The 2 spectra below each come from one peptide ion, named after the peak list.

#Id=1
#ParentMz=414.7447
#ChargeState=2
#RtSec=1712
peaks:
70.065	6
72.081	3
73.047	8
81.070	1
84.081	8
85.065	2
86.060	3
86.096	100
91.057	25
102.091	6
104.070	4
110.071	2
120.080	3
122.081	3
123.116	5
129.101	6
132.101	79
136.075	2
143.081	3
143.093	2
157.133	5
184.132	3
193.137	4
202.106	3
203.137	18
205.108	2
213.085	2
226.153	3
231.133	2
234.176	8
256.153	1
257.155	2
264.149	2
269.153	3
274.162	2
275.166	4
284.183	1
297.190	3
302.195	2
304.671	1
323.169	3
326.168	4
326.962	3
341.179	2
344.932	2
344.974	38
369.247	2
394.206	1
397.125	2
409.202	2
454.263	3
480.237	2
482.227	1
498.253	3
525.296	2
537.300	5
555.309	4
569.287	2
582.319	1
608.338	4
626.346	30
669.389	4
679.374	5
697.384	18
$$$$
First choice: KPDLTAAL
Probability correct: 99%
Mods: none
Theoretical neutral mass: 827.4753 Da
Bond coverage: 6 of 7
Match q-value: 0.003
Peak identities:
ion	m/z
Imm-L/I	86.096
y1	132.101
b6	626.346
b7	697.384
y2	203.137
Imm-K-NH3	84.081
Imm-P	70.065
b5-H2O	537.300
b7-H2O	679.374
b6-H2O	608.338
a7	669.389
int(PDL)	326.168
b5	555.309
b4	454.263
b2	226.153
b3-H2O	323.169
int(AA)	143.081
int(PDLTA)	498.253
b5-H2O^2+	269.153
int(PDLTAA)	569.287
int(PD)	213.085
b3	341.179
b6-H2O^2+	304.671

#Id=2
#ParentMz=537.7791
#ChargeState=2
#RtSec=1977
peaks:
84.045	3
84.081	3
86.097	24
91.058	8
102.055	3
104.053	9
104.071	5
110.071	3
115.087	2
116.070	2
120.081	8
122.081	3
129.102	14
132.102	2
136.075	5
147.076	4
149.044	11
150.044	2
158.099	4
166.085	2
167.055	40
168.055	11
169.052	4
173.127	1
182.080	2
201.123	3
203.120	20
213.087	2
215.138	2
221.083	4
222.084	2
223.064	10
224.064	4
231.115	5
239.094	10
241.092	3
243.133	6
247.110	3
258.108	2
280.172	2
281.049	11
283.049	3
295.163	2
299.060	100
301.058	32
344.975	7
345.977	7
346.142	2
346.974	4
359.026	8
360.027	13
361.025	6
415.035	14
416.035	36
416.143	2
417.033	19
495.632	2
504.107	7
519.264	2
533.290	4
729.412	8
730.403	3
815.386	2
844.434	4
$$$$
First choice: MVDPVTGDKL
Probability correct: 90%
Mods: none
Theoretical neutral mass: 1073.5427 Da
Bond coverage: 4 of 9
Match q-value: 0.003
Peak identities:
ion	m/z
Imm-L/I	86.097
a2	203.120
Imm-M	104.053
y7	729.412
b2	231.115
y8	844.434
y5	533.290
Imm-K-NH3	84.081
y1	132.102
b3	346.142

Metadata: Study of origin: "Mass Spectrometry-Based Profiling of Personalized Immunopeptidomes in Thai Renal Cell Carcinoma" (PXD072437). Source organism: Homo sapiens. Experimental condition: material: kidney tumour tissue; clinical group: renal cell carcinoma; extract: HLA class I immunopeptides (W6/32 immunoprecipitation); fraction: 2. Measurement was carried out with no protease digestion. The data come from Q Exactive HF.